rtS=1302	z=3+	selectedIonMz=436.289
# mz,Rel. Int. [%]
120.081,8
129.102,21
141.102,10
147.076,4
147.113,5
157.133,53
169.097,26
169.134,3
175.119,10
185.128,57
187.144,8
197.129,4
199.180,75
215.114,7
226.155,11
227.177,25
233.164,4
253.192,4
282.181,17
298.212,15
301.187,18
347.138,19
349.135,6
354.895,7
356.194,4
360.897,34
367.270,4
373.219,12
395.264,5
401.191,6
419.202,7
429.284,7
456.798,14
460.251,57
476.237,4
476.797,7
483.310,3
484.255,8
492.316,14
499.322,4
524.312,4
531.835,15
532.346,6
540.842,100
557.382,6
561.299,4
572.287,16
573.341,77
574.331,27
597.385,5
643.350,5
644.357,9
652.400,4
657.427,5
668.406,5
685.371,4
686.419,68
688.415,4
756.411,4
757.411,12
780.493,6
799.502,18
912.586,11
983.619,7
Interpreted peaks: y1 (147.113), y3 (301.187), y4 (429.284), y5 (557.382), y6 (686.419), y7 (799.502), y8 (912.586), y8^2 (456.798), y9 (983.619), y9^2 (492.316), y10^2 (540.842), y10^3 (360.897), y11^2 (597.385), b2 (227.177), b4 (395.264), y1-18 (129.102), y6-18 (668.406), y9-18^2 (483.310), y10-18^2 (531.835), a2 (199.180), a4 (367.270), int LPA (282.181), int LEKK (499.322), int PALLE (524.312), int PALLEK (652.400)
Candidate peptides:
* LLPALLEKKPGK 75%
* ILPALLEKKPGK 20%
Neutral mass: 1305.845 Da
Likely also present: IALPKPCQ (2+, m/z 435.25): y1 (147.076), b2 (185.128), b3 (298.212), y3 (347.138), y5 (572.287), y6 (685.371), y7 (756.411)

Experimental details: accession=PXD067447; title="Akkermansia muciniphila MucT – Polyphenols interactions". Sample origin: Akkermansia muciniphila ATCC BAA-835. Experimental condition: strain: MucT (ATCC BAA-835); material: cells; medium: basal medium; treatment: vehicle control; time: 12 h. Enzymatic digestion was performed using trypsin. Acquisition details: instrument Orbitrap Exploris 480, fragmentation HCD.